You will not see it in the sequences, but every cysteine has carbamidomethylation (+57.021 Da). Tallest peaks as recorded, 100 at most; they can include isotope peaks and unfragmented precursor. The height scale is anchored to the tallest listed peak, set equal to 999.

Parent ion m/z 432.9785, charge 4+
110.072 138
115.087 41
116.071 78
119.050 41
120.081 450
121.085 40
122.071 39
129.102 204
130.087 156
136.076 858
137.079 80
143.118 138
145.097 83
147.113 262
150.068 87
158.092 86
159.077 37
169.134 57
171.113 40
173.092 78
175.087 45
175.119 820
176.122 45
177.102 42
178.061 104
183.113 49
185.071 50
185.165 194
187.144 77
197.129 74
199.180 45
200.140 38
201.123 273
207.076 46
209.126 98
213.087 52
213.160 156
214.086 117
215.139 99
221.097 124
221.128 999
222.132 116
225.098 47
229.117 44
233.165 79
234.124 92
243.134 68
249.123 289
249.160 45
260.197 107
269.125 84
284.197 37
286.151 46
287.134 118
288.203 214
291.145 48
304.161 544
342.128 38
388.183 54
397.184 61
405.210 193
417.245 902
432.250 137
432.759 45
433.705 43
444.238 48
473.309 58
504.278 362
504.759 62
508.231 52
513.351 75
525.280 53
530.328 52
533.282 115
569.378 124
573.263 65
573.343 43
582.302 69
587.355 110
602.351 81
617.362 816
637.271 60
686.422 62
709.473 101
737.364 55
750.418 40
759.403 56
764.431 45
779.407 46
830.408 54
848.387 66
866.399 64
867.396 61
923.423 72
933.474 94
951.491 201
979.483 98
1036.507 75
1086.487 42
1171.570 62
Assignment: ATSHKPDEIYGIIER (0.99)
Monoisotopic mass: 1727.8842 Da
Mass error: +0.4 ppm
Matched intensity: 36%
Bond coverage: 11 of 14
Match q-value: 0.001
Peak labels:
y3: 417.245
immonium Y: 136.076
y1: 175.119
y2: 304.161
a9: 951.491
immonium H: 110.072
y2-NH3: 287.134
y5: 587.355
y3^2: 209.126
b9: 979.483
y1-NH3: 158.092
a2: 145.097
immonium Y isotope: 137.079
b2: 173.092
b8-H2O: 848.387
b8: 866.399
b4: 397.184
b8 isotope: 867.396
b7: 737.364
b5: 525.280
y4: 530.328
y2-H2O: 286.151
y1 isotope: 176.122
y6: 750.418
internal PDE: 342.128
internal GII: 284.197

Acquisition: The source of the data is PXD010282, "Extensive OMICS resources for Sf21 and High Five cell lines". The study's record names Spodoptera frugiperda and Trichoplusia ni. Recorded for this sample: strain: Sf21; material: cells; extract: tryptic peptides, high pH reversed-phase prefractionated; method: MaxQuant Andromeda peak list, HCD FTMS. The proteins underwent trypsin digestion. The software merged each recognised isotope cluster into one peak at charge 1.